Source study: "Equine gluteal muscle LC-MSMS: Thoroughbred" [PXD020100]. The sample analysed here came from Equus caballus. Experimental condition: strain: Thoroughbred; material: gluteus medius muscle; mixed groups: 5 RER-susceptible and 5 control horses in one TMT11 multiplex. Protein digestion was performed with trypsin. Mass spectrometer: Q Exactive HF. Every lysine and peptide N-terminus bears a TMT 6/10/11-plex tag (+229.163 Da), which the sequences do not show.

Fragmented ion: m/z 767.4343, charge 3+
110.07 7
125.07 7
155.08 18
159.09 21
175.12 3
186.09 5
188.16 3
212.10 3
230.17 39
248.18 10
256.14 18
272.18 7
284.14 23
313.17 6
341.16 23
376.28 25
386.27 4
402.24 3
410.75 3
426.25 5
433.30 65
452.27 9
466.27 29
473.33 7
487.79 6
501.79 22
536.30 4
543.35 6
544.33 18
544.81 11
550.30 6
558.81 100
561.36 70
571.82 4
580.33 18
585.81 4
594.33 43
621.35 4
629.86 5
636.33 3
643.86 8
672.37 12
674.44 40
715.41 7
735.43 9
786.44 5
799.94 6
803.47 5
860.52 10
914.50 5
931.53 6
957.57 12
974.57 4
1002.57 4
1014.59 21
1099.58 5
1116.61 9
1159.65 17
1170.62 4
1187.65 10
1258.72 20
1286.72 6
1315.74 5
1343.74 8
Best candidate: RQFAAQANAVGPWIQGK
How sure: very high
Modifications: only the fixed ones | Theoretical neutral mass: 2299.2955 Da | Precursor mass error: -6.3 ppm | Backbone bonds with an ion: 13 of 16 | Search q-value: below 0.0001 | Protein match: Actinin alpha 3 (ACTN3, E7D103) | Protein positions: 648-664 | Protein's organism: Equus caballus | Neutral mass: 2299.281 Da | Order not fixed by the main ion series: Q2-A5
Ion assignments:
155.08	int(GP)
159.09	immonium W
186.09	int(AN)
230.17	whole tag
256.14	int(PW-28)
284.14	int(PW)
341.16	int(GPW)
376.28	y1
386.27	b1
402.24	b5(2+)
433.30	y2
466.27	b6(2+)
501.79	b7(2+)
543.35	y3-18
544.33	y3-17
550.30	b8-17(2+)
558.81	b8(2+)
561.36	y3
585.81	b9-17(2+)
594.33	b9(2+)
643.86	b10(2+)
672.37	b11(2+)
674.44	y4
715.41	b4-17
786.44	b5-17
803.47	b5
860.52	y5
914.50	b6-17
931.53	b6
957.57	y6
974.57	a7
1002.57	b7
1014.59	y7
1099.58	b8-17
1116.61	b8
1159.65	a9
1170.62	b9-17
1187.65	b9
1258.72	a10
1286.72	b10
1315.74	a11
1343.74	b11